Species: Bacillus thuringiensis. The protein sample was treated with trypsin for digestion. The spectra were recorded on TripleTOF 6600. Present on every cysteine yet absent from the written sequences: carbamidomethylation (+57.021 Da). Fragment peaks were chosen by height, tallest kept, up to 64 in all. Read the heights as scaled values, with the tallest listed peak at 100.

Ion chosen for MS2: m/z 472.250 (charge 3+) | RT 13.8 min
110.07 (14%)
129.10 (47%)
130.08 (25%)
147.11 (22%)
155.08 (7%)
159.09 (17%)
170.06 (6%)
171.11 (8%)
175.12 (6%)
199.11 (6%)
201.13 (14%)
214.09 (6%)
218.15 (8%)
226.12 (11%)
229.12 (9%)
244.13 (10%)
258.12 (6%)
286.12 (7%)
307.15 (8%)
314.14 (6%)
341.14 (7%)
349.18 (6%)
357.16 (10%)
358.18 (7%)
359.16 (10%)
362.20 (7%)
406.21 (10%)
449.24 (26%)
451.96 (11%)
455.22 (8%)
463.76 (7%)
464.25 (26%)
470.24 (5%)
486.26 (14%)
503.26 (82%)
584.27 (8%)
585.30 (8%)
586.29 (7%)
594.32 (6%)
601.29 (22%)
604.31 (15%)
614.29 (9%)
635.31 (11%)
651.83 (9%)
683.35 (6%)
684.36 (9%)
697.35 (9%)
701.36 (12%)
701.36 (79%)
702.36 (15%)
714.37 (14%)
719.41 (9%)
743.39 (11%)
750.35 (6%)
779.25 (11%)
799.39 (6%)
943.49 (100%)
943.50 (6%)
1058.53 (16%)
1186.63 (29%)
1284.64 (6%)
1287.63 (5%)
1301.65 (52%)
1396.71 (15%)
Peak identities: y1-H2O at 129.10, y1 at 147.11, int PG at 155.08, int PT-CO at 171.11, int PT at 199.11, a2 at 201.13, y2 at 218.15, b2 at 229.12, int DK at 244.13, int PGM at 286.12, b6-NH3++ at 349.18, int PGMA at 357.16, y4 at 406.21, b4-NH3 at 455.22, y5 at 503.26, y11-NH3++ at 585.30, b5 at 586.29, y6 at 604.31, y7-H2O at 683.35, b6-NH3 at 697.35, y7 at 701.36, y7 isotope at 702.36, b6 at 714.37, y9 at 943.50, y10 at 1058.53, y11 at 1186.63, y12-NH3 at 1284.64, y12 at 1301.65
Best match: LDKDNKPTPGMAK
ID confidence: almost certain, 99%
Cleavages seen: 11 of 12
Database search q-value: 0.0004
Precursor neutral mass: 1413.728 Da
Stretches of unproven order: G10-M11